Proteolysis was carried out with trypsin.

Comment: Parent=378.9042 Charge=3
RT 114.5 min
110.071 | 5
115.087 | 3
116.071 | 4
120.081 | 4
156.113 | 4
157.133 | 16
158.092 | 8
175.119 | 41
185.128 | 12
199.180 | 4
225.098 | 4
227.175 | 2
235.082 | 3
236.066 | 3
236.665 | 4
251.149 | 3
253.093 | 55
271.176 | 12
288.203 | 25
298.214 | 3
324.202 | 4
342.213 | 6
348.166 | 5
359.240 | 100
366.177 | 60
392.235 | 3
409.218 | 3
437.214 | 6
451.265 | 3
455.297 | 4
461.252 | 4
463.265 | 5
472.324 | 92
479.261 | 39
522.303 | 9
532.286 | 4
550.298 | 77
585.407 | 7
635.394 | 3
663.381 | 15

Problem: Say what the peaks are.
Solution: 175.12 -> y1, 288.20 -> y2, 359.24 -> y3, 472.32 -> y4, 236.67 -> y4++, 585.41 -> y5, 253.09 -> b2, 366.18 -> b3, 479.26 -> b4, 550.30 -> b5, 663.38 -> b6, 158.09 -> y1-NH3, 271.18 -> y2-NH3, 342.21 -> y3-NH3, 455.30 -> y4-NH3, 235.08 -> b2-H2O, 348.17 -> b3-H2O, 461.25 -> b4-H2O, 532.29 -> b5-H2O, 225.10 -> a2, 451.27 -> a4, 522.30 -> a5, 157.13 -> internal LA-CO, 185.13 -> internal LA, 199.18 -> internal IL-CO, 227.18 -> internal IL, 251.15 -> internal HI, 298.21 -> internal ILA, 110.07 -> imm. H

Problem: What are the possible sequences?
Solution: DHILAILALR (confidence 99%)